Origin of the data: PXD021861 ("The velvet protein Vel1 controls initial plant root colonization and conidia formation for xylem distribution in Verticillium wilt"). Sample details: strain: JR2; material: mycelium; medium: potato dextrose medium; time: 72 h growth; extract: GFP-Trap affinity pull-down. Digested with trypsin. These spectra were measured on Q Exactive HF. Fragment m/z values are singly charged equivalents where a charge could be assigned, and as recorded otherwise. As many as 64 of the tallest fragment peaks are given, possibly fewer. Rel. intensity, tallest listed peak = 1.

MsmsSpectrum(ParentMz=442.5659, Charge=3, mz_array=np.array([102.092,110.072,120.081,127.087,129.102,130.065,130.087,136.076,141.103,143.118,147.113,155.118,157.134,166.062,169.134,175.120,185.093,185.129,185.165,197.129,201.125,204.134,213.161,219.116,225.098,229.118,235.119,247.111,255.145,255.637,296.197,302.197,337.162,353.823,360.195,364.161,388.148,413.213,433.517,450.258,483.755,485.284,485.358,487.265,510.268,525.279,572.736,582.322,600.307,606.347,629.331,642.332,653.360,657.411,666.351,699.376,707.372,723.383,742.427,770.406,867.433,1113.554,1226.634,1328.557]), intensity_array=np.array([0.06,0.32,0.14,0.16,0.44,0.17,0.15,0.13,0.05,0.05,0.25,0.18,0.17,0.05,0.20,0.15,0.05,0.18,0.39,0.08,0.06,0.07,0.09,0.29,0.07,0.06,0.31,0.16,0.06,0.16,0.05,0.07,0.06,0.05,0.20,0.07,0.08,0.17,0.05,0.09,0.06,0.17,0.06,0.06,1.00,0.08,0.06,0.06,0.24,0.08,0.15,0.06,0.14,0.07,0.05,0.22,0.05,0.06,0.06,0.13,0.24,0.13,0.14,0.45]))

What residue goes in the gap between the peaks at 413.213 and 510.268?
Here the gap is 97.055, a match for proline (P) with its residue mass of 97.053.

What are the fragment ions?
| m/z | ion |
|---|---|
| 147.113 | y1 |
| 413.213 | y3 |
| 510.268 | y4 |
| 255.637 | y4^2 |
| 666.351 | y6 |
| 723.383 | y7 |
| 867.433 | y9 |
| 483.755 | y10^2 |
| 247.111 | b2 |
| 360.195 | b3 |
| 129.102 | y1-H2O |
| 130.087 | y1-NH3 |
| 296.197 | b3-CH4SO |
| 642.332 | b7-H2O |
| 653.360 | b8-CH4SO |
| 219.116 | a2 |
| 364.161 | PHE internal |
| 110.072 | immonium H |

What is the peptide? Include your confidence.
M(+15.99)VLVGSGGVPHEK, probability 99%

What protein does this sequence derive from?
mitochondrial processing peptidase (BJF96_g809, A0A2J8CFV5), residues 220 to 232.